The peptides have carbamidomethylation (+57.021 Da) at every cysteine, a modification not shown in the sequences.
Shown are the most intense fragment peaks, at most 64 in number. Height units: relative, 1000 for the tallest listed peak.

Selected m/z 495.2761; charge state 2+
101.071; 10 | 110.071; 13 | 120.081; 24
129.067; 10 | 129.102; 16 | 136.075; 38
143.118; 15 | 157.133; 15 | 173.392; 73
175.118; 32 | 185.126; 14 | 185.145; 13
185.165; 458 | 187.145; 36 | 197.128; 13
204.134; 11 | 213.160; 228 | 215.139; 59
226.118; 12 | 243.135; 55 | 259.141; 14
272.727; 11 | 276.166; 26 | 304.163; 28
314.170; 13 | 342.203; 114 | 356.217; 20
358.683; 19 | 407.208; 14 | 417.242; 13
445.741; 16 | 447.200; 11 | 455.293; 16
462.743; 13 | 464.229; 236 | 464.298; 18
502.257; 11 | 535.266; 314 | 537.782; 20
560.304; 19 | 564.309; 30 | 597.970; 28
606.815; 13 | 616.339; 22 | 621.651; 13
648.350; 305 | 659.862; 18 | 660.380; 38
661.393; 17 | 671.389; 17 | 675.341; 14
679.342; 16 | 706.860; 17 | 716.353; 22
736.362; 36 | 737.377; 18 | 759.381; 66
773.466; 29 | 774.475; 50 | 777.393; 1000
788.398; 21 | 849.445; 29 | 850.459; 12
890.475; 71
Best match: VIELAGMTR
Probability correct: 0.99
Other possibilities: none found
Molecular formula: C42H76N12O13S; Theoretical neutral mass: 988.5376 Da; Bond coverage: 8 of 8; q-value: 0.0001; From protein: DNA recombination protein RmuC (rmuC, A0A0D8FXR2); Residues: 190-198; Residues the ladder does not order: none
Peak labels:
101.071; 10 <AG-CO internal> | 110.071; 13 <?> | 120.081; 24 <?>
129.067; 10 <AG internal> | 129.102; 16 <?> | 136.075; 38 <?>
143.118; 15 <?> | 157.133; 15 <LA-CO internal> | 173.392; 73 <?>
175.118; 32 <y1> | 185.126; 14 <LA internal> | 185.145; 13 <?>
185.165; 458 <a2> | 187.145; 36 <?> | 197.128; 13 <?>
204.134; 11 <?> | 213.160; 228 <b2> | 215.139; 59 <IE-CO internal>
226.118; 12 <?> | 243.135; 55 <IE internal> | 259.141; 14 <y2-NH3>
272.727; 11 <?> | 276.166; 26 <y2> | 304.163; 28 <?>
314.170; 13 <ELA internal> | 342.203; 114 <b3> | 356.217; 20 <IEL internal>
358.683; 19 <?> | 407.208; 14 <y3> | 417.242; 13 <?>
445.741; 16 <y8(2+)> | 447.200; 11 <y4-NH3> | 455.293; 16 <?>
462.743; 13 <?> | 464.229; 236 <y4> | 464.298; 18 <?>
502.257; 11 <?> | 535.266; 314 <y5> | 537.782; 20 <?>
560.304; 19 <?> | 564.309; 30 <?> | 597.970; 28 <?>
606.815; 13 <?> | 616.339; 22 <?> | 621.651; 13 <?>
648.350; 305 <y6> | 659.862; 18 <?> | 660.380; 38 <?>
661.393; 17 <?> | 671.389; 17 <?> | 675.341; 14 <?>
679.342; 16 <?> | 706.860; 17 <?> | 716.353; 22 <?>
736.362; 36 <?> | 737.377; 18 <?> | 759.381; 66 <y7-H2O>
773.466; 29 <?> | 774.475; 50 <?> | 777.393; 1000 <y7>
788.398; 21 <?> | 849.445; 29 <?> | 850.459; 12 <?>
890.475; 71 <y8>

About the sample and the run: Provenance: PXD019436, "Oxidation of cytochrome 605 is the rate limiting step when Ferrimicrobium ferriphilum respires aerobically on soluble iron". Species of origin: Ferrimicrobium acidiphilum DSM 19497. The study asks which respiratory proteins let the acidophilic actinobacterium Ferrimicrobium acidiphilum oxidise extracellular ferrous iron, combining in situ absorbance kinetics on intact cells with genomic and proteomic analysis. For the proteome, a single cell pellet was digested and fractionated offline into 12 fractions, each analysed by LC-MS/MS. Sample details: run type: fraction series; strain: DSM 19497; material: cells; fraction: basic reverse phase fraction 11. Proteins were proteolysed with trypsin. Acquisition details: instrument Orbitrap Fusion, fragmentation HCD.